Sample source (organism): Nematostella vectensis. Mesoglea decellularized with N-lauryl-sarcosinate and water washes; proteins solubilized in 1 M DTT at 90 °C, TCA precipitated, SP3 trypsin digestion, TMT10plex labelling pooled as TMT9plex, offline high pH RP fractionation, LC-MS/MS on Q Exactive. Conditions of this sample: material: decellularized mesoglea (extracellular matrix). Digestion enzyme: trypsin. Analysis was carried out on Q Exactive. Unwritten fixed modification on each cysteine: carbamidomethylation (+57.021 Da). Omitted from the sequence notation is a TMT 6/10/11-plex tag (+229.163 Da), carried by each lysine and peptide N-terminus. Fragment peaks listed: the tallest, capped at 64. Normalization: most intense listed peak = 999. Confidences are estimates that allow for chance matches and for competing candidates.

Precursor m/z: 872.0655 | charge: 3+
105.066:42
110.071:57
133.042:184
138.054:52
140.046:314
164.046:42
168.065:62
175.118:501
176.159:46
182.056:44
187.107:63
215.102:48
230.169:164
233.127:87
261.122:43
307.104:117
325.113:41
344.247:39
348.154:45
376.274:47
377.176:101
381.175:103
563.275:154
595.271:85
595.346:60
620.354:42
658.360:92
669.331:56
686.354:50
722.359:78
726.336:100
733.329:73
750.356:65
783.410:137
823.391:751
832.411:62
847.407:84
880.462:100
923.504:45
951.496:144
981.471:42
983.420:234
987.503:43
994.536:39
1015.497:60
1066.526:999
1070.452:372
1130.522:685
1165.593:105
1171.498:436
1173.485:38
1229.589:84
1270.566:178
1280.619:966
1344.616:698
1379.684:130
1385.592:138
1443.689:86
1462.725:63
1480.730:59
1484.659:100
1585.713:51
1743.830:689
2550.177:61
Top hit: RGM(+15.99)CPPADVDVTSCPYSVSDR (confidence 99%)
Molecular formula: C104[13C]4H173N30[15N]O38S3; Calculated monoisotopic mass: 2613.1824 Da; Matched intensity: 79%; Order taken from the database: R1-C4, P6-A7, S17-V18, S19-D20
Explained peaks: 133.042 [Imm-C(cam)], 175.118 [y1], 187.107 [SV internal], 215.102 [DV internal], 230.169 [whole tag], 233.127 [PY-CO internal], 261.122 [PY internal], 348.154 [PYS internal], 377.176 [y3], 381.175 [PPAD internal], 563.275 [y5], 595.271 [PPADVD internal], 686.354 [b4-CH4SO], 722.359 [a4], 726.336 [y6], 733.329 [b4-NH3], 750.356 [b4], 783.410 [b5-CH4SO], 823.391 [y7], 847.407 [b5], 880.462 [b6-CH4SO], 951.496 [b7-CH4SO], 983.420 [y8], 987.503 [a7], 1015.497 [b7], 1066.526 [b8-CH4SO], 1070.452 [y9], 1130.522 [b8], 1165.593 [b9-CH4SO], 1171.498 [y10], 1229.589 [b9], 1270.566 [y11], 1280.619 [b10-CH4SO], 1344.616 [b10], 1379.684 [b11-CH4SO], 1385.592 [y12], 1443.689 [b11], 1480.730 [b12-CH4SO], 1484.659 [y13]